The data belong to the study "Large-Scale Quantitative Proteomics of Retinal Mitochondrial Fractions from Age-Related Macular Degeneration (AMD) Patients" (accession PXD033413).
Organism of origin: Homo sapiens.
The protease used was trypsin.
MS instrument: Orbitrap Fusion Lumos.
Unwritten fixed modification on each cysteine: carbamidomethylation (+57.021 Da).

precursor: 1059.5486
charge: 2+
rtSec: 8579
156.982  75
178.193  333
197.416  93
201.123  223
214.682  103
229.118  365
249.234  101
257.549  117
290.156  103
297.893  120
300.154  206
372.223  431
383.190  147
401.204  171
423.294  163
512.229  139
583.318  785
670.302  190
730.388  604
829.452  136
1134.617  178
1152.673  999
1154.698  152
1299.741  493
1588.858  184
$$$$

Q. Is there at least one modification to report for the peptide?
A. None.

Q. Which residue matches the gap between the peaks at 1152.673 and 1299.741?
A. The gap is 147.068, which matches phenylalanine (F), residue mass 147.068.

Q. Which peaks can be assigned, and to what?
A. 372.223 (y3 +PQK); 583.318 (y5 +PN); 730.388 (y6 +F); 829.452 (y7 +V); 1152.673 (y10 +PLL); 1299.741 (y11 +F); 1588.858 (y14 +GTM); 229.118 (b2 +DL); 300.154 (b3 +A); 401.204 (b4 +T); 383.190 (b4-H2O); 512.229 (b5-H2O); 670.302 (b7-H2O); 201.123 (a2); 423.294 (int. PLLV)

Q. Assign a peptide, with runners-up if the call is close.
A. DLATEGTMFPLLVFPNPQK [high, 99%]

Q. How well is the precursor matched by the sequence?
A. Calculation gives m/z 1059.5506, hence an error of -1.9 ppm.

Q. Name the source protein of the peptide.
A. Intermembrane lipid transfer protein VPS13D (VPS13D, Q5THJ4), residues 559 to 577.